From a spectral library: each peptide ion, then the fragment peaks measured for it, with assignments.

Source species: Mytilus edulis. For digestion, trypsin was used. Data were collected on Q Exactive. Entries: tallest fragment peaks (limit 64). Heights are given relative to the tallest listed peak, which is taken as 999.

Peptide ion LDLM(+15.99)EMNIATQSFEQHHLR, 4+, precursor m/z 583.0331
* peak(173.1282, 128)
* peak(175.1184, 393) = y1
* peak(180.1015, 121)
* peak(183.1125, 111)
* peak(183.1482, 236)
* peak(185.0917, 102)
* peak(195.0754, 86)
* peak(199.1797, 131)
* peak(201.1223, 356) = a2
* peak(211.1435, 127)
* peak(215.1377, 95)
* peak(217.1332, 103)
* peak(229.1187, 112) = b2
* peak(234.1436, 104)
* peak(243.1331, 136)
* peak(274.1852, 259)
* peak(277.0857, 97)
* peak(283.1435, 92)
* peak(288.2018, 275) = y2
* peak(324.2280, 92)
* peak(328.1939, 302)
* peak(332.1594, 354)
* peak(335.1909, 91)
* peak(336.6866, 130)
* peak(342.2006, 89) = b3
* peak(425.2610, 451) = y3
* peak(450.2187, 124)
* peak(459.2662, 217)
* peak(527.2641, 236) = y8^2
* peak(543.7523, 136)
* peak(558.2637, 85)
* peak(561.0023, 141)
* peak(562.3246, 436) = y4
* peak(565.2441, 492)
* peak(574.2936, 282)
* peak(587.2841, 384)
* peak(591.2924, 93) = y9^2
* peak(608.2717, 478)
* peak(618.2795, 237) = b5
* peak(641.8172, 359) = y10^2
* peak(666.2936, 260)
* peak(668.3281, 240) = y11-18^2
* peak(673.2922, 392)
* peak(677.3331, 250) = y11^2
* peak(690.3770, 340) = y5
* peak(690.9225, 206)
* peak(714.3422, 282)
* peak(721.3584, 999)
* peak(781.3973, 99)
* peak(800.3564, 87)
* peak(819.4226, 454) = y6
* peak(820.4029, 139)
* peak(822.4488, 103)
* peak(824.3766, 103)
* peak(827.4251, 102)
* peak(834.4449, 807)
* peak(863.3608, 262) = b7
* peak(866.4188, 108)
* peak(921.5040, 269)
* peak(949.4329, 379)
* peak(966.4890, 307) = y7
* peak(981.5157, 467)
* peak(1053.5225, 766) = y8
* peak(1282.6382, 102) = y10
Confidence: probable, 90%
Next best: LDLMEM(+15.99)NIATQSFEQHHLR, unlikely, 10%

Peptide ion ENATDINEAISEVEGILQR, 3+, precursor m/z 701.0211
* peak(175.1188, 218) = y1
* peak(183.1126, 96) = int. IS-18
* peak(189.0867, 36) = int. TD-28
* peak(199.0710, 98) = int. TD-18
* peak(201.1230, 189) = int. IS
* peak(217.0818, 174) = int. TD
* peak(226.0817, 141) = b2-18
* peak(229.1185, 84) = int. DI
* peak(242.1499, 79) = int. LQ
* peak(244.0917, 181) = b2
* peak(252.0966, 41)
* peak(254.1497, 41)
* peak(269.1241, 47)
* peak(270.1074, 32)
* peak(286.1461, 48)
* peak(297.1189, 156) = b3-18
* peak(300.1550, 43) = int. EGI
* peak(303.1767, 110) = y2
* peak(312.1548, 37)
* peak(315.1287, 164) = b3
* peak(357.1771, 31) = int. INE
* peak(380.1558, 103)
* peak(398.1673, 45) = b4-18
* peak(399.2321, 86) = y3-17
* peak(416.2615, 311) = y3
* peak(428.2095, 79)
* peak(444.1884, 34)
* peak(472.2035, 31) = int. DINE
* peak(479.7103, 28)
* peak(495.1825, 185)
* peak(513.1950, 124) = b5-18
* peak(514.1793, 43) = b5-17
* peak(529.3458, 98) = y4
* peak(531.2039, 125) = b5
* peak(573.2517, 38)
* peak(586.2728, 38)
* peak(586.3668, 999) = y5
* peak(599.2642, 30)
* peak(616.2959, 38) = a6
* peak(626.2757, 139) = b6-18
* peak(627.2689, 51)
* peak(644.2889, 130) = b6
* peak(697.3970, 35) = y6-18
* peak(698.3912, 44)
* peak(704.4042, 99)
* peak(715.4104, 807) = y6
* peak(741.3039, 41) = b7-17
* peak(758.3360, 51) = b7
* peak(791.4314, 38)
* peak(814.4756, 536) = y7
* peak(869.3610, 124) = b8-18
* peak(870.3539, 41) = b8-17
* peak(887.3744, 130) = b8
* peak(940.3928, 39) = b9-18
* peak(941.3864, 135) = b9-17
* peak(943.5217, 224) = y8
* peak(951.4583, 31)
* peak(958.4116, 144) = b9
* peak(959.4014, 43)
* peak(1012.5322, 94)
* peak(1030.5519, 910) = y9
* peak(1080.5221, 32)
* peak(1143.6371, 207) = y10
* peak(1214.6777, 42) = y11
Confidence: confident, 99%

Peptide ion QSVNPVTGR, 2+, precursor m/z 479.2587
* peak(70.0291, 33)
* peak(70.0654, 218) = imm P
* peak(72.0772, 37)
* peak(72.0810, 715) = imm V
* peak(74.0603, 37) = imm T
* peak(83.0604, 29)
* peak(84.0445, 292) = imm Q-17
* peak(84.0808, 164)
* peak(86.0965, 142)
* peak(87.0554, 25) = imm N
* peak(101.0707, 155) = a1
* peak(102.0550, 101)
* peak(110.0711, 149)
* peak(126.0544, 112)
* peak(129.1018, 164)
* peak(130.0859, 35)
* peak(136.0754, 31)
* peak(141.1009, 28)
* peak(143.1171, 31)
* peak(147.1123, 115)
* peak(153.0649, 34)
* peak(169.0962, 29)
* peak(169.1329, 96) = int. PV-28
* peak(170.0919, 165)
* peak(171.0756, 129)
* peak(175.1181, 87) = y1
* peak(180.0764, 78)
* peak(188.1016, 76) = a2
* peak(197.1276, 65) = int. PV
* peak(198.0865, 308) = b2-18
* peak(199.0706, 61) = b2-17
* peak(214.1176, 112) = int. VN
* peak(216.0969, 115) = b2
* peak(232.1387, 86) = y2
* peak(251.1481, 36)
* peak(252.1327, 66)
* peak(253.0919, 26)
* peak(265.1573, 136) = y5^2
* peak(279.1434, 72)
* peak(284.1469, 34)
* peak(297.1548, 123) = b3-18
* peak(305.1524, 34)
* peak(311.1697, 29) = int. VNP
* peak(315.1655, 70) = b3
* peak(316.1605, 69) = y3-17
* peak(333.1866, 212) = y3
* peak(340.1945, 28)
* peak(345.2133, 29)
* peak(367.1605, 89)
* peak(411.1974, 98) = b4-18
* peak(412.1823, 26) = b4-17
* peak(432.2542, 94) = y4
* peak(461.2476, 34)
* peak(461.7436, 30)
* peak(470.2520, 412) = p-18^2
* peak(512.2844, 67) = y5-17
* peak(529.3074, 999) = y5
* peak(626.3270, 71) = y6-17
* peak(627.3212, 28)
* peak(643.3500, 448) = y6
* peak(645.3817, 31)
* peak(654.3168, 131)
* peak(742.4185, 290) = y7
* peak(829.4481, 104) = y8
Confidence: confident, 99%

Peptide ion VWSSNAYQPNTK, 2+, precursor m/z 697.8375
* peak(99.0917, 87)
* peak(101.0714, 21) = imm Q
* peak(102.0542, 27)
* peak(110.0710, 34)
* peak(120.7791, 17)
* peak(127.0861, 525)
* peak(129.1018, 257) = y1-18
* peak(130.0651, 140)
* peak(130.0857, 33) = y1-17
* peak(132.0802, 126)
* peak(136.0606, 33)
* peak(136.0753, 73) = imm Y
* peak(147.1122, 120) = y1
* peak(159.0908, 192) = imm W
* peak(169.0960, 44)
* peak(170.0590, 34)
* peak(175.1178, 43)
* peak(183.1483, 22)
* peak(185.5853, 16)
* peak(186.0859, 24) = int. NA
* peak(187.0858, 233)
* peak(187.1014, 25)
* peak(211.1428, 27)
* peak(212.1021, 86) = int. PN
* peak(213.1386, 25)
* peak(227.9877, 19)
* peak(240.0940, 24)
* peak(240.1320, 39)
* peak(244.1635, 34)
* peak(248.1599, 150) = y2
* peak(258.1598, 271) = a2
* peak(286.1542, 195) = b2
* peak(313.1494, 78) = int. PNT
* peak(360.1487, 100) = int. SSNA
* peak(362.2012, 34) = y3
* peak(441.2457, 34) = y4-18
* peak(442.2290, 45) = y4-17
* peak(459.2540, 999) = y4
* peak(459.3192, 35)
* peak(523.2100, 26)
* peak(558.8706, 23)
* peak(569.3025, 66) = y5-18
* peak(570.2877, 155) = y5-17
* peak(587.3079, 30) = y5
* peak(634.2433, 22)
* peak(643.1619, 23)
* peak(644.3556, 34)
* peak(750.3757, 160) = y6
* peak(821.4070, 77) = y7
* peak(935.4495, 39) = y8
* peak(1022.4814, 119) = y9
* peak(1092.4926, 97) = y10-17
* peak(1109.5171, 390) = y10
Confidence: confident, 99%

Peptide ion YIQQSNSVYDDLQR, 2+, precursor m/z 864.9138
* peak(120.0801, 77)
* peak(129.1015, 196)
* peak(136.0752, 498) = imm Y
* peak(147.1120, 169)
* peak(175.1184, 253) = y1
* peak(185.1278, 190)
* peak(199.0710, 87)
* peak(217.0805, 77)
* peak(234.1438, 222)
* peak(235.1061, 104)
* peak(239.1134, 95)
* peak(240.0972, 177)
* peak(245.0757, 87)
* peak(249.1590, 644) = a2
* peak(257.1237, 202) = int. QQ
* peak(261.1584, 72)
* peak(263.1016, 103)
* peak(277.1537, 209) = b2
* peak(300.1544, 958)
* peak(303.1768, 89) = y2
* peak(305.1812, 588)
* peak(371.1915, 69)
* peak(376.1826, 287)
* peak(405.2133, 149) = b3
* peak(416.2572, 407) = y3
* peak(418.2644, 221)
* peak(419.2250, 532)
* peak(447.2226, 999)
* peak(490.2687, 66)
* peak(510.1944, 102)
* peak(518.2622, 264)
* peak(531.2863, 401) = y4
* peak(532.3090, 231)
* peak(560.3080, 222)
* peak(565.3320, 274)
* peak(631.3460, 227)
* peak(646.3123, 205) = y5
* peak(680.3630, 63)
* peak(709.3177, 180)
* peak(717.8282, 303) = y12-18^2
* peak(807.0857, 61)
* peak(809.3759, 678) = y6
* peak(840.1920, 70)
* peak(846.4734, 85)
* peak(908.4507, 324) = y7
* peak(934.4763, 69)
* peak(934.9879, 93)
* peak(980.5085, 76)
* peak(991.5291, 169)
* peak(995.4767, 370) = y8
* peak(1000.5782, 81)
* peak(1051.5198, 76)
* peak(1092.4934, 63) = y9-17
* peak(1109.5172, 321) = y9
* peak(1153.5985, 81)
* peak(1179.5133, 79) = y10-17
* peak(1196.5420, 815) = y10
* peak(1203.6281, 96)
* peak(1306.5925, 86) = y11-18
* peak(1307.5938, 360)
* peak(1324.6027, 519) = y11
* peak(1435.6495, 255) = y12-17
* peak(1452.6881, 172)
* peak(1453.6793, 172)
Confidence: confident, 99%

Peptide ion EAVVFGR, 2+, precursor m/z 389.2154
* peak(70.0654, 74)
* peak(72.0810, 999) = imm V
* peak(84.0445, 116) = imm E-18
* peak(84.0809, 87)
* peak(86.0965, 152)
* peak(101.0709, 62)
* peak(102.0548, 85) = a1
* peak(110.0711, 95)
* peak(112.0869, 36) = imm R-17
* peak(115.0865, 21)
* peak(116.0706, 21)
* peak(120.0805, 113) = imm F
* peak(129.0545, 17)
* peak(129.0655, 70)
* peak(129.1019, 117)
* peak(130.0858, 57)
* peak(136.0754, 63)
* peak(143.1172, 39)
* peak(146.0594, 21)
* peak(146.0913, 22)
* peak(147.1122, 112)
* peak(155.0809, 122)
* peak(158.0918, 61) = y1-17
* peak(171.1485, 99) = int. VV-28
* peak(173.0915, 153) = a2
* peak(174.0542, 86)
* peak(175.1183, 202) = y1
* peak(181.0599, 20)
* peak(183.0758, 87) = b2-18
* peak(185.1641, 28)
* peak(187.1071, 32)
* peak(199.1432, 35) = int. VV
* peak(201.0862, 122) = b2
* peak(202.0490, 21)
* peak(205.0957, 17) = int. FG
* peak(209.1033, 28)
* peak(213.1587, 20)
* peak(215.1139, 63) = y2-17
* peak(218.1492, 103)
* peak(219.1486, 57)
* peak(232.1395, 183) = y2
* peak(254.1486, 63)
* peak(276.0968, 64)
* peak(282.1439, 50) = b3-18
* peak(290.1467, 18)
* peak(300.1553, 18) = b3
* peak(318.1436, 27)
* peak(331.2328, 72)
* peak(347.1332, 64)
* peak(353.2178, 24)
* peak(362.1803, 84) = y3-17
* peak(375.1648, 64)
* peak(379.2073, 567) = y3
* peak(379.5378, 26)
* peak(430.2997, 42)
* peak(450.7383, 21)
* peak(461.2492, 27) = y4-17
* peak(478.2755, 496) = y4
* peak(499.7716, 27)
* peak(500.2725, 56)
* peak(565.3139, 18)
* peak(577.3439, 159) = y5
* peak(648.3772, 36) = y6
* peak(705.3892, 56)
Confidence: confident, 99%